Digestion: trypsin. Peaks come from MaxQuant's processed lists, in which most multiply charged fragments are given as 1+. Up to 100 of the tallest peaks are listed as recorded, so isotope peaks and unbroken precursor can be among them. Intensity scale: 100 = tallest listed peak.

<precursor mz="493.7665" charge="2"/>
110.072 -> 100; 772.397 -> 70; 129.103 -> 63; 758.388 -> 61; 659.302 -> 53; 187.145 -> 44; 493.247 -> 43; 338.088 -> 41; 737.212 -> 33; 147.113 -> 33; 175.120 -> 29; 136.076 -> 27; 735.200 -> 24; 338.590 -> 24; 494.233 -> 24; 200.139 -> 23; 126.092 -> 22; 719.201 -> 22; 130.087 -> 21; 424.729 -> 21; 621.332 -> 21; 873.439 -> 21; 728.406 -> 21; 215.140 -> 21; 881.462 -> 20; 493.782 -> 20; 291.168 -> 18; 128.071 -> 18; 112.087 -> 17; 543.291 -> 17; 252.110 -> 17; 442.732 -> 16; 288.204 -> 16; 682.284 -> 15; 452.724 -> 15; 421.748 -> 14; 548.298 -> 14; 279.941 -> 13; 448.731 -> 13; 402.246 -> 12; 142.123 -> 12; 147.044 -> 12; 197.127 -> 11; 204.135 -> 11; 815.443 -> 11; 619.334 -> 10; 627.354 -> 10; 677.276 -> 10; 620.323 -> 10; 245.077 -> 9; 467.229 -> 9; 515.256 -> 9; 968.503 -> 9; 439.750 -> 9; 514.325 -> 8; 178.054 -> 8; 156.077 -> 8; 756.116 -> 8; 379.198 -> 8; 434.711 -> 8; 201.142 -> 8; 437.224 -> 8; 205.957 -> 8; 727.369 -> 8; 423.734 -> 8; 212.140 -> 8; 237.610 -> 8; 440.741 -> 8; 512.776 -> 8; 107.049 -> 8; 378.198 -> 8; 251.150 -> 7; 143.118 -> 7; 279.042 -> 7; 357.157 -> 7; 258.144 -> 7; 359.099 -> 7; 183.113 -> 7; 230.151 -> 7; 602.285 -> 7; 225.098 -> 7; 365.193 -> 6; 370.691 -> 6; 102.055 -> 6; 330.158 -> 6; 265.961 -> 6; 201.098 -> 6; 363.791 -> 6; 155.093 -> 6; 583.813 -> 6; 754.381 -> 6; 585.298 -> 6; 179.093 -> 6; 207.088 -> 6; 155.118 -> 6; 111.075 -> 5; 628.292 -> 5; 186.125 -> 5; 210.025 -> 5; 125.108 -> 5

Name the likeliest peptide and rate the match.
LTLGSHSSGK [99%]

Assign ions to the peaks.
H immonium = 110.07 | y(8) = 772.40 | y(1)-H2O = 129.10 | y(7) = 659.30 | a(2) = 187.15 | y(1) = 147.11 | y(1)-NH3 = 130.09 | y(9) = 873.44 | b(2) = 215.14 | y(3) = 291.17 | b(2)-H2O = 197.13 | y(2) = 204.14 | y(5) = 515.26 | y(9)^2 = 437.22 | y(4) = 378.20 | int LGS = 258.14 | y(6) = 602.29 | y(7)^2 = 330.16 | y(8)-H2O = 754.38 | H immonium 13C = 111.08 | y(2)-H2O = 186.13

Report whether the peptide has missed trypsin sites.
No.

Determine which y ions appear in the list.
y1, y2, y3, y4, y5, y6, y7, y8 and y9.

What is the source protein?
Testis-specific H1 histone (H1-7, Q8CJI4), residues 121 to 130.

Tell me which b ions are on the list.
b2.